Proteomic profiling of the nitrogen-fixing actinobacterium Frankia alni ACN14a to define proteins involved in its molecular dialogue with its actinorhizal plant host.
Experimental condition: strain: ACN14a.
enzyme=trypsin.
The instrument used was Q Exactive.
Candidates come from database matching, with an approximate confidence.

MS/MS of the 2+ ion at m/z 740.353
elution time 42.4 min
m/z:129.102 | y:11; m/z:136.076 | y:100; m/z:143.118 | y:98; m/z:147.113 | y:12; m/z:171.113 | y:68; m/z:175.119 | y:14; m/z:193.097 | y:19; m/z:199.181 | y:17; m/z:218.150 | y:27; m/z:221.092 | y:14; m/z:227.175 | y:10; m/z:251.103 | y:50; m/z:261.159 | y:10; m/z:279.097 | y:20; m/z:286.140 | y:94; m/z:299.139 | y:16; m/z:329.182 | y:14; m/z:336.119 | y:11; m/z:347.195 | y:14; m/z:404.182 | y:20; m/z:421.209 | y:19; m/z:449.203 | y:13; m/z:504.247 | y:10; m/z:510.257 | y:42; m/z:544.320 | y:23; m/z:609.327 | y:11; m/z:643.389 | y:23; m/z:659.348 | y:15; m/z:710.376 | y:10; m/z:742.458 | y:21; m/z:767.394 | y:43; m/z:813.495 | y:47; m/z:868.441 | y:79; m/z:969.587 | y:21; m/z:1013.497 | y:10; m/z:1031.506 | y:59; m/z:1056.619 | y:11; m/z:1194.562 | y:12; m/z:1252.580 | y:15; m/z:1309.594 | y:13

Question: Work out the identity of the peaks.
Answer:
mz,ion
147.113,y(1) +K
218.150,y(2) +A
347.195,y(3) +E
510.257,y(4) +Y
609.327,y(5) +V
710.376,y(6) +T
767.394,y(7) +G
868.441,y(8) +T
1031.506,y(9) +Y
1194.562,y(10) +Y
1309.594,y(11) +D
171.113,b(2) +GL
286.140,b(3) +D
449.203,b(4) +Y
129.102,y(1)-H2O
329.182,y(3)-H2O
1013.497,y(9)-H2O
143.118,a(2)
421.209,a(4)
251.103,int. DY-CO
279.097,int. DY
136.076,imm(Y)

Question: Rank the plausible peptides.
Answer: GLDYYTGTVYEAK
Posterior probability: 99%
Probably mixed in: GYDSSGVAVVGAGALR, 2+, precursor 739.88. Ions: y(1) 175.119, b(2) 221.092, b(3) 336.119, y(6) 544.320, y(7) 643.389, y(8) 742.458, y(9) 813.495, y(11) 969.587, y(12) 1056.619